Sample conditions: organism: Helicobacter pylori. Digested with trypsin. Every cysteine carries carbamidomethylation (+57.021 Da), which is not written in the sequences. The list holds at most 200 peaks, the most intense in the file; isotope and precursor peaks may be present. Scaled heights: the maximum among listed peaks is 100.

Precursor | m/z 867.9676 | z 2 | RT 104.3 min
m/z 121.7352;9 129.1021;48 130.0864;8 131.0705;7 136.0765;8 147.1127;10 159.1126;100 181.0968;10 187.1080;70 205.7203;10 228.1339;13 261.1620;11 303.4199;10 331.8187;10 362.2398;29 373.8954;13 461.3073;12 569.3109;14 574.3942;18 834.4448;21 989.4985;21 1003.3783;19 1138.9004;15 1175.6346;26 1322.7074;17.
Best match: SVLNFNEEDLLVSKK 0.90
Modified residues: none
Molecular formula: C77H127N19O26
Error: +0.4 ppm
Matched intensity: 58%
Organism: Helicobacter pylori
Measured neutral mass: 1733.921 Da
Order taken from the database: S1-V2, L3-L10, S13-K14
Peak identities: 159.1126 [a(2)] | 187.1080 [b(2)] | 129.1021 [y(1)-H2O] | 362.2398 [y(3)] | 574.3942 [y(5)] | 228.1339 [internal LN] | 461.3073 [y(4)] | 147.1127 [y(1)] | 130.0864 [y(1)-NH3]